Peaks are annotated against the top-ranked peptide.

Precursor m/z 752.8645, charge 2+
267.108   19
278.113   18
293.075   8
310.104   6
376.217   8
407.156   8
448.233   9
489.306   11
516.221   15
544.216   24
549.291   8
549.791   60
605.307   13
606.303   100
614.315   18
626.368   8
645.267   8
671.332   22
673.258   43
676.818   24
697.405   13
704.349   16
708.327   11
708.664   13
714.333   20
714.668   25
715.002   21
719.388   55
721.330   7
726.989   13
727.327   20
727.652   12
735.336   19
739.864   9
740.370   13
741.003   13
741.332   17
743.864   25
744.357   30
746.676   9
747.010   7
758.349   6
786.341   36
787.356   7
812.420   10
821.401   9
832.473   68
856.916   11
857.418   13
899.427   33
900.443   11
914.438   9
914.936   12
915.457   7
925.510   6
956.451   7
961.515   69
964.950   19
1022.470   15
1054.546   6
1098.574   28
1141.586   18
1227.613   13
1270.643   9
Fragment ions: 267.108 (int EH), 278.113 (b2), 407.156 (b3), 448.233 (y3), 516.221 (a4), 544.216 (b4), 549.791 (y9++), 605.307 (y10-H2O++), 606.303 (y5), 614.315 (y10++), 645.267 (a5), 671.332 (y11++), 673.258 (b5), 719.388 (y6), 743.864 (precursor-H2O++), 744.357 (precursor-NH3++), 758.349 (a6), 786.341 (b6), 832.473 (y7), 899.427 (b7), 956.451 (b8), 961.515 (y8), 1098.574 (y9), 1227.613 (y10)
Best match: YNEHELIGTC(+57.02)LR
Probability: 99%
Chemical formula: C64H101N19O21S; Calculated monoisotopic mass: 1503.7140 Da; Matched intensity: 60%; Cleavages seen: 9 of 11; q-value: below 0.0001; Measured neutral mass: 1503.714 Da; Order not shown by the fragments: C10-R12

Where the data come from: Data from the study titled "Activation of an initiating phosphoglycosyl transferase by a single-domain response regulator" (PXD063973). The biological source of the sample is Myxococcus xanthus DK 1622. Experimental condition: strain: DK1622 background; material: cells. Digestion enzyme: trypsin. Instrument: Orbitrap Exploris 480, HCD.